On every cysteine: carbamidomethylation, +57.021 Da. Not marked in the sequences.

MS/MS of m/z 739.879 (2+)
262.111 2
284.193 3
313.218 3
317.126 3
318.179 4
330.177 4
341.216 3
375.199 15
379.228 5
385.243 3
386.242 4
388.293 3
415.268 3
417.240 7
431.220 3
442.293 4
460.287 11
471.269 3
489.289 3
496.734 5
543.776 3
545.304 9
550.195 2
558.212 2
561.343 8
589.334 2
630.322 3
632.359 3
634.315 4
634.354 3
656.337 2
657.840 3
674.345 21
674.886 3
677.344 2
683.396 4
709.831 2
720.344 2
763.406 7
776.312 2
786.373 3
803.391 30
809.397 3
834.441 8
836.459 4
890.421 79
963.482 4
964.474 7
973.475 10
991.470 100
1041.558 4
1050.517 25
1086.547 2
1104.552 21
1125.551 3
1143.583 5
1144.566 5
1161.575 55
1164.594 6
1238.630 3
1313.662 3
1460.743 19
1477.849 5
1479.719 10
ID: FGLGLTSEEQEIR, probability 0.99
Formula: C64H103N17O23 | Calculated mass: 1477.7413 Da | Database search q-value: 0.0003 | From protein: Probable cation-transporting ATPase 13A4 (Atp13a4, Q5XF90) | Organism: Mus musculus | Observed mass: 1477.743 Da | Residues the ladder does not order: F1-L3, Q10-R13
Marked peaks: y4+ = 545.304, y5+ = 674.345, y6+ = 803.391, y7+ = 890.421, y8+ = 991.470, y9+ = 1104.552, y10+ = 1161.575, b3+ = 318.179, b4+ = 375.199, b6+ = 589.334, y5-H2O+ = 656.337, y9-H2O+ = 1086.547, y9-H2O++ = 543.776, y12-H2O+ = 1313.662, a6+ = 561.343, int GLGL = 341.216, int LGLT = 385.243

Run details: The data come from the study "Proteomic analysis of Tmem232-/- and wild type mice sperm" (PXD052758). Sample origin: Mus musculus. Sample details: material: sperm from caudal epididymis; time: 8 weeks old; multiplexed genotypes: Tmem232 knockout and wild type. The sample was digested using trypsin. Which instrument? timsTOF Pro. Multiply charged fragments may be listed at their singly charged m/z, since the data were charge-deconvoluted.